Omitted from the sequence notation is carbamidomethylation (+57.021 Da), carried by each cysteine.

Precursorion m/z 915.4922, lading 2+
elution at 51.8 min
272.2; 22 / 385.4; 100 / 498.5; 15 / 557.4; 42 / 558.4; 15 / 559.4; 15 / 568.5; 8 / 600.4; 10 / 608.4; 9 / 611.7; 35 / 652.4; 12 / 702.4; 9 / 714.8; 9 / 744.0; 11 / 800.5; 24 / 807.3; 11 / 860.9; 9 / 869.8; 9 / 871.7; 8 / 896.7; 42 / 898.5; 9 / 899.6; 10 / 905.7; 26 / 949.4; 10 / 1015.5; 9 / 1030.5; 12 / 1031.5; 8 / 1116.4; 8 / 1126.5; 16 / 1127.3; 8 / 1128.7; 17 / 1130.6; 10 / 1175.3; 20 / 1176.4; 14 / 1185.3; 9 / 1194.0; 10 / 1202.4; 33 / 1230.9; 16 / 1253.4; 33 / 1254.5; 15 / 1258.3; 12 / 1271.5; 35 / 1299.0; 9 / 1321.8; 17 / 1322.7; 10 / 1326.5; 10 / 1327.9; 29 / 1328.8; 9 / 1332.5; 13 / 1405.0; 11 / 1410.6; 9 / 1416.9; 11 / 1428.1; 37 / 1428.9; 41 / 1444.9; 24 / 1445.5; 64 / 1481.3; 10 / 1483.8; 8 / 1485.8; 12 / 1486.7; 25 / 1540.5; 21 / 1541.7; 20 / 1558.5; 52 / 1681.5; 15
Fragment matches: 385.4 is y3+ | 896.7 is y8+ | 1428.9 is b14-NH3+ | 611.7 is y5+ | 1327.9 is y12-H2O+ | 272.2 is y2+ | 1230.9 is y11+ | 498.5 is y4+ | 1416.9 is y13+ | 600.4 is b6+ | 1328.8 is y12-H2O+ M+1
Interpretation: ISNVADNGYDGLLIIPR, 99%
PTMs: none
Calculated monoisotopic mass: 1828.9683 Da
Backbone bonds with an ion: 7 of 16
Residues whose order the peaks leave open: I1-V4, A5-D6, N7-Y9, D10-L12, P16-R17

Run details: Sample source (organism): Verticillium longisporum. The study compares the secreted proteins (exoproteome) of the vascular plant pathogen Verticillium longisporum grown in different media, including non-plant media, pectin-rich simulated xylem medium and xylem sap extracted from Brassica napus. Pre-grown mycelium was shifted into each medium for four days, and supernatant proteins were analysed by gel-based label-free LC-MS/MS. Sample details: strain: Vl43; material: culture supernatant (exoproteome); medium: simulated xylem medium; time: 4 days in test medium after 4 days pre-culture. Proteins were proteolysed with trypsin. Spectra were recorded on LTQ Orbitrap Velos using CID fragmentation. Low-resolution MS/MS; allow 0.5 m/z on fragment masses.